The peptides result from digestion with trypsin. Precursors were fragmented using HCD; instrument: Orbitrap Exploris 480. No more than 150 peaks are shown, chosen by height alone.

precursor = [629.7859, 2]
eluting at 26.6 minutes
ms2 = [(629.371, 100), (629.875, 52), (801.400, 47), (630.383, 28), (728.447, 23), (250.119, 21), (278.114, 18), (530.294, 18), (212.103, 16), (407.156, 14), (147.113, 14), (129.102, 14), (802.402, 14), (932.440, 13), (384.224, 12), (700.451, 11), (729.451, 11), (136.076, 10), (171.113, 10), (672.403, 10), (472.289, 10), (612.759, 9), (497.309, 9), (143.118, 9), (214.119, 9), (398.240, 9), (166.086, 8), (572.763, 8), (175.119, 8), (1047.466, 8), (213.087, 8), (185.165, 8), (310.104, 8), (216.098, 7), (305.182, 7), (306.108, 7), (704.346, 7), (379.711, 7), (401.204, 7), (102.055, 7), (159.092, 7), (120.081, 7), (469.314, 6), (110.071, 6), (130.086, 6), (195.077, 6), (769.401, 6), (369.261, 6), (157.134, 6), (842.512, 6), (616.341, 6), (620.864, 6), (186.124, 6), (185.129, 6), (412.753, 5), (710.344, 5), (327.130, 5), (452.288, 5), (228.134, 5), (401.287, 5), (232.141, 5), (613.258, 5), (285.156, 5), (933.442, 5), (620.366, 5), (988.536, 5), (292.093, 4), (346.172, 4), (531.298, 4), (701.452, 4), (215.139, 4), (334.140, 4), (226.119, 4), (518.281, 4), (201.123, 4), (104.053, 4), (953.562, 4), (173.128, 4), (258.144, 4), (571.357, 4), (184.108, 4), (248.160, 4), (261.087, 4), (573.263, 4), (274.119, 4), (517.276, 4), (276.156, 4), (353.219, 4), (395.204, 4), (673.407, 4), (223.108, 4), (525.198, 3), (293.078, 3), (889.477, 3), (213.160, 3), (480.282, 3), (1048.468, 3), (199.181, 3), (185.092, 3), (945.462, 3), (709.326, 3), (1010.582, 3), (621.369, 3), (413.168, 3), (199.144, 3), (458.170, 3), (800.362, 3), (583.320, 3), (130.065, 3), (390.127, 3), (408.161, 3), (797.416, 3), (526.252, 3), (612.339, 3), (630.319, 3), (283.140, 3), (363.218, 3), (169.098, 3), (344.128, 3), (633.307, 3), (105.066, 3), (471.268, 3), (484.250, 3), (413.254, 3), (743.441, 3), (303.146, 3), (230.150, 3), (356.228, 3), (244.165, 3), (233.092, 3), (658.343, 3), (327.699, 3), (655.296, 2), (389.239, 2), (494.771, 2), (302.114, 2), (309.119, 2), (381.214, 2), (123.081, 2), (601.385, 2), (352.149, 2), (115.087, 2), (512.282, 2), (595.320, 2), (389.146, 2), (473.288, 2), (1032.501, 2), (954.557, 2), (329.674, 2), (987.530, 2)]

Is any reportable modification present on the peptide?
None.

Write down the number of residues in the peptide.
Peptide length = 11 residues.

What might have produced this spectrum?
NPDMPADELEK - 0.99

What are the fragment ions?
147.11 y1 +K, 276.16 y2 +E, 389.24 y3 +L, 518.28 y4 +E, 633.31 y5 +D, 704.35 y6 +A, 801.40 y7 +P, 401.20 y7^2, 932.44 y8 +M, 1047.47 y9 +D, 572.76 y10^2 +P, 212.10 b2 +NP, 327.13 b3 +D, 458.17 b4 +M, 129.10 y1-H2O, 130.09 y1-NH3, 258.14 y2-H2O, 195.08 b2-NH3, 309.12 b3-H2O, 310.10 b3-NH3, 184.11 a2, 344.13 int PDM, 413.17 int PADE, 526.25 int PADEL, 655.30 int PADELE, 102.06 imm E, 104.05 imm M, 573.26 y10^2 iso1, 802.40 y7 iso1, 933.44 y8 iso1, 1048.47 y9 iso1